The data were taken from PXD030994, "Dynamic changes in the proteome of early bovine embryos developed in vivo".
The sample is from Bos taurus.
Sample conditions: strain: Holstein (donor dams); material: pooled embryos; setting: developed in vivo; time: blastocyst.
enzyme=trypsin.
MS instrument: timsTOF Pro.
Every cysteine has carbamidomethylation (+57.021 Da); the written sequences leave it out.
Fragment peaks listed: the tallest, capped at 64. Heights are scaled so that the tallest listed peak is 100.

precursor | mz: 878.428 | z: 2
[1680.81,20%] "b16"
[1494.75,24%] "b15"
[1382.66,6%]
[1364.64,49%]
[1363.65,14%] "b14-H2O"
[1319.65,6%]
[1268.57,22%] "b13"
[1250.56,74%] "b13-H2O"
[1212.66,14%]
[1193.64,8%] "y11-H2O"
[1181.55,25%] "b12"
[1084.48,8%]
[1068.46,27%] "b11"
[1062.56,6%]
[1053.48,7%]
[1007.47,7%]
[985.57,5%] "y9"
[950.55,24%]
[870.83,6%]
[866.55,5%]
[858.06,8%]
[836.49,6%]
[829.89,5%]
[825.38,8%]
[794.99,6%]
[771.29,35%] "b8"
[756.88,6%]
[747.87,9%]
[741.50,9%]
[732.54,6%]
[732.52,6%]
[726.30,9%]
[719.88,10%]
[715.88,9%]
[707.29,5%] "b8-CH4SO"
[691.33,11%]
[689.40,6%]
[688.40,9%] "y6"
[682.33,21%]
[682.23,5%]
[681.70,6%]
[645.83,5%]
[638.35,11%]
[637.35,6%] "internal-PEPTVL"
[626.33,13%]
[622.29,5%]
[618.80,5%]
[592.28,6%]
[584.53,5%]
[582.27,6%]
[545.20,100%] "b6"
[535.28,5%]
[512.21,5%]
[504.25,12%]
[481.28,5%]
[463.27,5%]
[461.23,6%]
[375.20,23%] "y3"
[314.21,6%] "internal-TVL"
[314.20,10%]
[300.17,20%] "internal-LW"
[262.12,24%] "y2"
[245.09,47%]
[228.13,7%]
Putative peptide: GADPGM(ox)PEPTVLSLLWG
ID confidence: very high
Modified residues: oxidation on M6
Chemical formula: C79H122N18O25S
Calculated monoisotopic mass: 1754.8549 Da
Explained intensity: 50%
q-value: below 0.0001
Protein: Mitochondrial import receptor subunit TOM7 homolog (TOMM7, Q2KI08)
Protein positions: 39-55
Taxon: Bos taurus
Order not fixed by the main ion series: G1-M6, P7-E8, P9-V11